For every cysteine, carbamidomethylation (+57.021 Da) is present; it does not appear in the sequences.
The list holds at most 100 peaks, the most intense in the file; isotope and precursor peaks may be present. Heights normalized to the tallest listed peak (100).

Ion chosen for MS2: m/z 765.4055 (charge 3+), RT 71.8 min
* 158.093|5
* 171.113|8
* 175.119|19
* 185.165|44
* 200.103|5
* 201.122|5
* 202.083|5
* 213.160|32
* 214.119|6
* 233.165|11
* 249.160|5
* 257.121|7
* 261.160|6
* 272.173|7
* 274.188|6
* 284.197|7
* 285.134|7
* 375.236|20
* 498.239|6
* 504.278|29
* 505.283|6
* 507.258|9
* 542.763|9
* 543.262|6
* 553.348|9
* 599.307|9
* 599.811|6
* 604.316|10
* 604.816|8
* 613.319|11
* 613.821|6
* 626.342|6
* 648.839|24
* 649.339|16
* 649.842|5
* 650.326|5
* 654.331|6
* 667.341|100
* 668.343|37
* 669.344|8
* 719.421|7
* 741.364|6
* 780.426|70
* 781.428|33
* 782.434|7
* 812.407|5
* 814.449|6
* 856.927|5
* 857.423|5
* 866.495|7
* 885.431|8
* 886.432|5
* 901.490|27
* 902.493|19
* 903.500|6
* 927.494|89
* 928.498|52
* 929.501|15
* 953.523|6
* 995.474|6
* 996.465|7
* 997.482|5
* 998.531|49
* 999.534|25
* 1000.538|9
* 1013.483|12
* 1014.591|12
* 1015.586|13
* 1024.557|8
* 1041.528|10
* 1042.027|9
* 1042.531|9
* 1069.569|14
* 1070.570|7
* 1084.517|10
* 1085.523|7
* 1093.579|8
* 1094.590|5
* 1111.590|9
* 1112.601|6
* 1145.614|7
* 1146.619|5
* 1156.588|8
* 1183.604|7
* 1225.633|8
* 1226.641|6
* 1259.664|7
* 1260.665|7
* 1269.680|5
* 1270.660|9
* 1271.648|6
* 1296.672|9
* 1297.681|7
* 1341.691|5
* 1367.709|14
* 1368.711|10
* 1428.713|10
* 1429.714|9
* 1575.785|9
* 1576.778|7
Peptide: VLAQGIHFSASNAAFLYETVR
Confidence: almost certain
Molecular formula: C105H160N28O30
Calculated monoisotopic mass: 2293.1855 Da
Precursor error: +4.0 ppm
Matched intensity: 77%
Cleavages seen: 17 of 20
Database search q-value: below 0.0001
Observed mass: 2293.195 Da
Peaks accounted for: 158.093 is y(1)-NH3 | 171.113 is int GI | 175.119 is y(1) | 185.165 is a(2) | 200.103 is int AQ | 201.122 is int TV | 202.083 is int SN | 213.160 is b(2) | 233.165 is int FL-CO | 261.160 is int FL | 274.188 is y(2) | 284.197 is b(3) | 285.134 is int HF | 375.236 is y(3) | 504.278 is y(4) | 505.283 is y(4) M+1 | 604.316 is b(12)-H2O^2 | 604.816 is b(12)-H2O^2 M+1 | 613.319 is b(12)^2 | 613.821 is b(12)^2 M+1 | 648.839 is b(13)^2 | 649.339 is b(13)^2 M+1 | 649.842 is b(13)^2 M+2 | 667.341 is y(5) | 668.343 is y(5) M+1 | 669.344 is y(5) M+2 | 719.421 is b(7) | 780.426 is y(6) | 781.428 is y(6) M+1 | 782.434 is y(6) M+2 | 856.927 is y(15)^2 | 857.423 is y(15)^2 M+1 | 866.495 is b(8) | 927.494 is y(7) | 928.498 is y(7) M+1 | 929.501 is y(7) M+2 | 953.523 is b(9) | 998.531 is y(8) | 999.534 is y(8) M+1 | 1000.538 is y(8) M+2 | 1024.557 is b(10) | 1041.528 is y(19)^2 | 1042.027 is y(19)^2 M+1 | 1042.531 is y(19)^2 M+2 | 1069.569 is y(9) | 1070.570 is y(9) M+1 | 1093.579 is b(11)-H2O | 1094.590 is b(11)-H2O M+1 | 1111.590 is b(11) | 1112.601 is b(11) M+1 | 1183.604 is y(10) | 1225.633 is b(12) | 1226.641 is b(12) M+1 | 1296.672 is b(13) | 1297.681 is b(13) M+1 | 1341.691 is y(12) | 1367.709 is b(14) | 1368.711 is b(14) M+1 | 1428.713 is y(13) | 1429.714 is y(13) M+1 | 1575.785 is y(14) | 1576.778 is y(14) M+1

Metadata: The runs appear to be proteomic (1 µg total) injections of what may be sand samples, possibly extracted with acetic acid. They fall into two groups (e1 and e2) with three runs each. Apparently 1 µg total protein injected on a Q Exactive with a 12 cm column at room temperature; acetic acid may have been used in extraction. Digestion was done with trypsin. The method of fragmentation was HCD.